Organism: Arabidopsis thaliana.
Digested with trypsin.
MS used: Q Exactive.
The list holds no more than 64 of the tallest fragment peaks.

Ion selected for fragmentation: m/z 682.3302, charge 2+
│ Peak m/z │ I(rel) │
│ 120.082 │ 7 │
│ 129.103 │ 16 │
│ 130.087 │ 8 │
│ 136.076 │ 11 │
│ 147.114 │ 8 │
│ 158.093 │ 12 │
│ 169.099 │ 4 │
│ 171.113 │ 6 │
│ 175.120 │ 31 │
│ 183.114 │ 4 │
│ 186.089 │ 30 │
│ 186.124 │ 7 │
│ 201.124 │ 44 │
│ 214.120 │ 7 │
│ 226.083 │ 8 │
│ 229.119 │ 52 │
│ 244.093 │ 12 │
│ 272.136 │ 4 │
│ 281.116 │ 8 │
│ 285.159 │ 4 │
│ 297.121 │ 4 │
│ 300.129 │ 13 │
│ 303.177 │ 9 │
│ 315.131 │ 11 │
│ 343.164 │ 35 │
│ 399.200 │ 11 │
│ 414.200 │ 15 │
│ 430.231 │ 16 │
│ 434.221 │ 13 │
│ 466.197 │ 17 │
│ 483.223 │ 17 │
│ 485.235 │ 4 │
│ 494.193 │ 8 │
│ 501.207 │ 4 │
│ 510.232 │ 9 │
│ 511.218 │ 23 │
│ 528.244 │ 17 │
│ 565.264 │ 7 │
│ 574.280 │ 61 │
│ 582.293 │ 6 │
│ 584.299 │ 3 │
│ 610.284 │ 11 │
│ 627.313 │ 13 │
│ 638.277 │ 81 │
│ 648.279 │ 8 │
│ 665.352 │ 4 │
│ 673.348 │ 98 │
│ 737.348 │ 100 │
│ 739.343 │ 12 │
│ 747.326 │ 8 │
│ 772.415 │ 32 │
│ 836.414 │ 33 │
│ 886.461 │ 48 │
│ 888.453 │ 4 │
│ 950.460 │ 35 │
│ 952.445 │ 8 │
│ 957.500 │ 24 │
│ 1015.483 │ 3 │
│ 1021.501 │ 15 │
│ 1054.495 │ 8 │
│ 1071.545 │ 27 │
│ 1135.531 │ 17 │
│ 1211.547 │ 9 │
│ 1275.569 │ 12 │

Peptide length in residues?
A total of 12 residues.

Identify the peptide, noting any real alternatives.
VENANVVGM(+15.99)MQR, 0.95

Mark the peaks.
y1: 175.120
y2: 303.177
y3: 434.221
y5: 638.277
y6: 737.348
y7: 836.414
y8: 950.460
y9: 1021.501
y10: 1135.531
b2: 229.119
b3: 343.164
b4: 414.200
b5: 528.244
b6: 627.313
y1-NH3: 158.093
y5-CH4SO: 574.280
y6-CH4SO: 673.348
y7-CH4SO: 772.415
y8-CH4SO: 886.461
y9-CH4SO: 957.500
y10-CH4SO: 1071.545
b5-H2O: 510.232
b5-NH3: 511.218
b6-NH3: 610.284
a2: 201.124
internal NA: 186.089
internal NV-CO: 186.124
internal NV: 214.120
internal EN-H2O: 226.083
internal EN: 244.093
internal ANV: 285.159
internal ENA-H2O: 297.121
internal ENA: 315.131
internal NANV: 399.200

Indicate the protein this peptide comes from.
Probable chalcone--flavanone isomerase 3 (CHI3, Q8VZW3), residues 172 to 183 (shared; other genes: 2).